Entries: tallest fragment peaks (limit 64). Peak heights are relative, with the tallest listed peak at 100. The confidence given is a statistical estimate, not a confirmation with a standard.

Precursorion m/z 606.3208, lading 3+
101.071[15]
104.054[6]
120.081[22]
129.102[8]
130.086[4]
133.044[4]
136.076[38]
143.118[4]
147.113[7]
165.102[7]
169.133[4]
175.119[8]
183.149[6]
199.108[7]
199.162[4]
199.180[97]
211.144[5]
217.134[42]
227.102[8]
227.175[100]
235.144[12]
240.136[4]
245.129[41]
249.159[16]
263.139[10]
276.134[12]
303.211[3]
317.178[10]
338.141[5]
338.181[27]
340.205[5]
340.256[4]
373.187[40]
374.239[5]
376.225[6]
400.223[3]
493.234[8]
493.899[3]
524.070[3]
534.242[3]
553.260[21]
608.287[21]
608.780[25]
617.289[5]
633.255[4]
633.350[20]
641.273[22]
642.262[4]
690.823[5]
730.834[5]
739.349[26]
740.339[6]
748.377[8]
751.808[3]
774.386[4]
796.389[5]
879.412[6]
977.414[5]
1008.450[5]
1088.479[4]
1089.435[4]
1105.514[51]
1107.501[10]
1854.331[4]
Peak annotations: [(147.113, "y1"), (303.211, "y2"), (633.350, "y5"), (317.178, "y5++"), (748.377, "y6"), (879.412, "y7"), (1008.450, "y8"), (1105.514, "y9"), (553.260, "y9++"), (617.289, "y10++"), (690.823, "y11++"), (739.349, "y12++"), (493.234, "y12+++"), (227.175, "b2"), (340.256, "b3"), (129.102, "y1-H2O"), (130.086, "y1-NH3"), (1088.479, "y9-NH3"), (608.287, "y10-H2O++"), (608.780, "y10-NH3++"), (730.834, "y12-NH3++"), (199.180, "a2"), (183.149, "int(LP-CO)"), (199.108, "int(PE-CO)"), (211.144, "int(LP)"), (217.134, "int(PF-CO)"), (227.102, "int(PE)"), (245.129, "int(PF)"), (276.134, "int(FQ)"), (373.187, "int(PFQ)"), (101.071, "imm Q"), (104.054, "imm M"), (120.081, "imm F"), (133.044, "imm C(cam)")]
Match: LLLPFQPEMDGC(+57.02)IRK
ID confidence: 99%
Modifications: carbamidomethylation on C12
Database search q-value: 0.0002
Measured neutral mass: 1815.941 Da
Order not fixed by the main ion series: G11-I13

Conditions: The sample comes from Salmo salar. Conditions of this sample: material: blood serum. Proteolysis: trypsin. Instrument used: Q Exactive. Fragmentation used: HCD.